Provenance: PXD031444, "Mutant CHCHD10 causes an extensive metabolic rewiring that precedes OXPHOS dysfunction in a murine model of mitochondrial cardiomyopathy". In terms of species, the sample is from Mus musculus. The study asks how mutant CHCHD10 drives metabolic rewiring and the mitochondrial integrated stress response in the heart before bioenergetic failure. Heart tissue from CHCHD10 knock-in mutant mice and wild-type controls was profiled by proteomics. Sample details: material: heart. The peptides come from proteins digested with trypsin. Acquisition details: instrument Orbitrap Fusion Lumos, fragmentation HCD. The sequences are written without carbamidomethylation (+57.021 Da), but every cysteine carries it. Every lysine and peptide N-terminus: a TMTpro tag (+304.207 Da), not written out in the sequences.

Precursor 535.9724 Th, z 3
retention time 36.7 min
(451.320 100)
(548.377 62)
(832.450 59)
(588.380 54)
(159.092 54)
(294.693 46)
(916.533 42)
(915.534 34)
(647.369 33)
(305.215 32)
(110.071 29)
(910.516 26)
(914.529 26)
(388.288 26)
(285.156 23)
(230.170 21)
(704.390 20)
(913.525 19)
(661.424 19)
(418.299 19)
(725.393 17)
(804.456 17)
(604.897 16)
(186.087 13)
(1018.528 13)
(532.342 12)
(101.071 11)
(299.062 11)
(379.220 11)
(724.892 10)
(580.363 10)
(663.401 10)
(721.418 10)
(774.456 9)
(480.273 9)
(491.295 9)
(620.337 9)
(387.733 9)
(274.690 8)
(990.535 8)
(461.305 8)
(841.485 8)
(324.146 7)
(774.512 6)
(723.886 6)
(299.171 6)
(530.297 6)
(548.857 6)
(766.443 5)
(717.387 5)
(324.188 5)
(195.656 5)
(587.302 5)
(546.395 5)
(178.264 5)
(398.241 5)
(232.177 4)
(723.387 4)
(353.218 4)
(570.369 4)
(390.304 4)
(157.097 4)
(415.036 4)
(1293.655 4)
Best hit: INDGQWHK [0.99]
Modifications: only the fixed ones
Molecular formula: C60[13C]14H114N16[15N]4O19
Share of listed intensity explained: 53%
Backbone bonds with an ion: 7 of 7
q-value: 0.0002
Protein: Laminin subunit alpha-2 (Lama2, Q60675)
Residues: 2838-2845
Residues whose order the peaks leave open: none
Annotation: y1 at 451.320, b5 at 832.450, y2 at 588.380, imm. W at 159.092, y2++ at 294.693, b3 at 647.369, tag ion at 305.215, imm. H at 110.071, b4 at 704.390, b1 at 418.299, a5 at 804.456, internal GQ at 186.087, b6 at 1018.528, b2 at 532.342, imm. Q at 101.071, y3-NH3++ at 379.220, y3 at 774.456, y5++ at 480.273, y3++ at 387.733, a6 at 990.535, internal WH at 324.146, precursor-NH3+++ at 530.297, y2-H2O at 570.369, a1 at 390.304